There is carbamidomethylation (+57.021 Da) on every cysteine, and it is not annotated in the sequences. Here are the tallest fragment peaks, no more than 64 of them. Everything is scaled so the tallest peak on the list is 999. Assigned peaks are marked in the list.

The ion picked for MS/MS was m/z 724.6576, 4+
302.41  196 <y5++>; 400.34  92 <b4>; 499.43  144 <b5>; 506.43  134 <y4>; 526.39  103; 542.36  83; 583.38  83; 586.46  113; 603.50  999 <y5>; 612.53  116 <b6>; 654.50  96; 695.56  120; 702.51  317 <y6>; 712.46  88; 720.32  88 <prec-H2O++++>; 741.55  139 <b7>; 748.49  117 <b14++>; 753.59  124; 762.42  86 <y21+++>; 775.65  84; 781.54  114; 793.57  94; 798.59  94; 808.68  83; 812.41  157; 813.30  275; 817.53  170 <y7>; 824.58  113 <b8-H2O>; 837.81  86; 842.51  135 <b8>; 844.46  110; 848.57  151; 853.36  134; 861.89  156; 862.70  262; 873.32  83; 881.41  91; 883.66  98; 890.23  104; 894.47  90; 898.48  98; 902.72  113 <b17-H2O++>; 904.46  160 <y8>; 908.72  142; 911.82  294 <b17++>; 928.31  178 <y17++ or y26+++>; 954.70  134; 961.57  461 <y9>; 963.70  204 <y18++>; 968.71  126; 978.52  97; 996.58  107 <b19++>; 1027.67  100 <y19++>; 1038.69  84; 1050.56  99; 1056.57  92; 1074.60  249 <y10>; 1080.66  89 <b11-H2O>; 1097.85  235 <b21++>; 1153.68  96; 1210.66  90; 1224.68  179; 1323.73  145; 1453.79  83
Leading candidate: LSKAVLETQAGQLRQVVLGSDVPTMVR
ID confidence: secure, 99%
Mods: none | Theoretical neutral mass: 2894.6012 Da | Mass error: +0.0 ppm | Protein match: Atypical kinase COQ8A, mitochondrial (COQ8A, A0A6J0UWB3) | Location: 15-41 | Species: Pogona vitticeps

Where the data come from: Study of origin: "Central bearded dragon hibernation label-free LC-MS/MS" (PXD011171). Sample species: Pogona vitticeps. Digestion was done with trypsin. Source instrument: Orbitrap Fusion Lumos. The fragment scans are low resolution (about ±0.5 m/z).